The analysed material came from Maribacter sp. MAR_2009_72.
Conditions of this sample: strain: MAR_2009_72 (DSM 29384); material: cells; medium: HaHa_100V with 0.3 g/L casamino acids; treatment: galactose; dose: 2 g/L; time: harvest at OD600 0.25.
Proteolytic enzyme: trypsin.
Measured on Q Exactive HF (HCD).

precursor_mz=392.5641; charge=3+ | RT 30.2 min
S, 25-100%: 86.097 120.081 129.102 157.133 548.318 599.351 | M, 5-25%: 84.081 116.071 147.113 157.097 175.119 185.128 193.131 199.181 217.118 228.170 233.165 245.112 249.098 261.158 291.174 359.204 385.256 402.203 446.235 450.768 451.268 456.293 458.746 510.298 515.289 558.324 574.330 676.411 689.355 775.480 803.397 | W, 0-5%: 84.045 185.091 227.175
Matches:
* GVTEIKPYLR, 0.95
Modified residues: none
Chemical formula: C54H90N14O15
Precursor mass error: -0.5 ppm
Backbone bonds with an ion: 5 of 9
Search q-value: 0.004
Observed mass: 1174.670 Da
Residues the ladder does not order: G1-V2, T3-I5, Y8-L9
Annotated peaks: 84.05 = imm E-H2O, 84.08 = imm K-NH3, 86.10 = imm L/I, 129.10 = a2+, 157.10 = b2+, 175.12 = y1+, 450.77 = y7-H2O++, 451.27 = y3+, 510.30 = y8++, 548.32 = y4+, 676.41 = y5+
Likely interfering peptide: FLLNDKSPSR [z=3] - 261.16 = b2+, 359.20 = y3+, 446.24 = y4+, 574.33 = y5+, 689.36 = y6+, 803.40 = y7+